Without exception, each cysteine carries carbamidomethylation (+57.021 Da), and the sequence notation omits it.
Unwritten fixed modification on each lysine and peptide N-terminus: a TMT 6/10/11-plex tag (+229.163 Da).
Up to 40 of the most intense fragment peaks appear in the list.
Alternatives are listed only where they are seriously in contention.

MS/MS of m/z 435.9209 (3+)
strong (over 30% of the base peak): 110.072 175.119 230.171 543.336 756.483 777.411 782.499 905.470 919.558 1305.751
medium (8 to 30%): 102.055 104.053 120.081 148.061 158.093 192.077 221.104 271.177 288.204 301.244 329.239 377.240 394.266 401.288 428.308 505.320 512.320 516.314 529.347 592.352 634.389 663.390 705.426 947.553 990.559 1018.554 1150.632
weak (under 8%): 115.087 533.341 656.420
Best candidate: FREDQIIR
Estimated confidence: 99%
Elemental formula: C55[13C]4H97N16[15N]O16
Calculated monoisotopic mass: 1304.7404 Da
Mass error: +0.4 ppm
Explained intensity: 51%
Protein: Kinesin-like protein KIF15 (KIF15, Q9NS87)
Protein positions: 462-469
Organism: Homo sapiens
Precursor neutral mass: 1304.741 Da
Residues the ladder does not order: E3-D4
Assignments: 175.12 = y1 | 288.20 = y2 | 401.29 = y3 | 529.35 = y4 | 377.24 = b1 | 533.34 = b2 | 777.41 = b4 | 905.47 = b5 | 1018.55 = b6 | 158.09 = y1-NH3 | 271.18 = y2-NH3 | 512.32 = y4-NH3 | 516.31 = b2-NH3 | 634.39 = a3 | 990.56 = a6 | 1305.75 = precursor | 102.06 = imm. E | 120.08 = imm. F | 230.17 = tag ion

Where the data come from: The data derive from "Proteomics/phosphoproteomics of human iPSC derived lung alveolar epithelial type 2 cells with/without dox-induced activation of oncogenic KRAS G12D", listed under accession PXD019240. Sample: Homo sapiens. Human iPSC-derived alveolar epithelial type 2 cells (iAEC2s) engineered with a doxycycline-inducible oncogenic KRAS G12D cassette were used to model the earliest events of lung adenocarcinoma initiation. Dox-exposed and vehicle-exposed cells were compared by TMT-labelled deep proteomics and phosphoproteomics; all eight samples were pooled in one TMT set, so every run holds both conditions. Sample details: strain: iPSC line with NKX2-1 GFP and SFTPC tdTomato reporters; material: iPSC-derived alveolar epithelial type 2 cells; genotype: doxycycline-inducible KRAS G12D in AAVS1; extract: whole proteome; tmt mix: doxycycline vs vehicle. Protease: trypsin. MS/MS acquired on Q Exactive HF-X. The peak lists were processed by MaxQuant, which moves fragments of known charge to their 1+ m/z.